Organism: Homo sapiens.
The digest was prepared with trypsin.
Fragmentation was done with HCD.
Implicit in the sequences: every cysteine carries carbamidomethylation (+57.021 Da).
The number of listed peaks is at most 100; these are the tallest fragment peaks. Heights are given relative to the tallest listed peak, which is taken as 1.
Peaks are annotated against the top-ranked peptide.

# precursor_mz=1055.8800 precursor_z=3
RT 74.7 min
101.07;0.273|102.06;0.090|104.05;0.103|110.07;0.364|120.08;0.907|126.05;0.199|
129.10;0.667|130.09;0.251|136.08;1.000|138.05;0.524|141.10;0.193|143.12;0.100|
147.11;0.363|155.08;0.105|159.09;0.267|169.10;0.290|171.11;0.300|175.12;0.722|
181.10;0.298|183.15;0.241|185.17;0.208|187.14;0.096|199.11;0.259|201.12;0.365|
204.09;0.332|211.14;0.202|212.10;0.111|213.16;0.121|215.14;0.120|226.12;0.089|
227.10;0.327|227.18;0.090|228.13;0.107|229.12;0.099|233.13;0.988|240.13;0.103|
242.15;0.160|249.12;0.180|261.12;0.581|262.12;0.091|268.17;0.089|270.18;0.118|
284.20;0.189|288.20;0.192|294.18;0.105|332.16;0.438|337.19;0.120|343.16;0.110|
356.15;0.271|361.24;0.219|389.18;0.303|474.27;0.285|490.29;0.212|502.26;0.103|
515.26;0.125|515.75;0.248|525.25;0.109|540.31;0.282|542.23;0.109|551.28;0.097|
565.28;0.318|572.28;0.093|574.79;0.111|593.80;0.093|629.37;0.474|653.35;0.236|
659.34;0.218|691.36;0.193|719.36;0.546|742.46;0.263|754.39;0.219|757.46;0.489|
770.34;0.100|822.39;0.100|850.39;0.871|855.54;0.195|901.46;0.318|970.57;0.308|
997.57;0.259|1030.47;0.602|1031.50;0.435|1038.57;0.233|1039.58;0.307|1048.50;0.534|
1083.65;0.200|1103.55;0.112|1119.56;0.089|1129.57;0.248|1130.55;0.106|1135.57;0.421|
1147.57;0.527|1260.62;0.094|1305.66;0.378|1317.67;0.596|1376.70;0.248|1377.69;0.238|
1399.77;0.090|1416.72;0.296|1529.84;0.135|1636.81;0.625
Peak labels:
y1	147.11
y3	361.24
y4	490.29
y5	653.35
y6	754.39
y7	901.46
y9	1135.57
y11	1305.66
y12	1376.70
y14	1636.81
b2	215.14
b4	515.26
b5	572.28
b6	719.36
b7	850.39
b9	1048.50
b10	1147.57
b12	1317.67
b12^2	659.34
b13	1416.72
b14	1529.84
y1-H2O	129.10
y1-NH3	130.09
y8-NH3	1031.50
b9-H2O	1030.47
b9-H2O^2	515.75
b10-H2O	1129.57
b10-H2O^2	565.28
a2	187.14
a6	691.36
a10	1119.56
int LG-CO	143.12
int LG	171.11
int PT-H2O	181.10
int IP-CO	183.15
int VL-CO	185.17
int PT	199.11
int TV	201.12
int IP	211.14
int VL	213.16
int PY-CO	233.13
int AGL	242.15
int FT	249.12
int PY	261.12
int VLG	270.18
int PYA	332.16
int PYAG	389.18
int PYAGL	502.26
E immonium	102.06
M immonium	104.05
H immonium	110.07
F immonium	120.08
Y immonium	136.08
Best candidate: TLYHGFMPTVLGVIPYAGLSFFTYETLK, near certain, 99%
Mods: none
Formula: C154H225N31O39S
Calculated monoisotopic mass: 3164.6297 Da
Precursor mass error: -3.6 ppm
Explained intensity: 65%
Bonds covered: 19 of 27
Source protein: Mitochondrial coenzyme A transporter SLC25A42 (SLC25A42, Q86VD7)
Residues the ladder does not order: T1-L2, Y3-H4, P8-T9, L11-G12, P15-Y16, G18-L19, S20-F21, T26-L27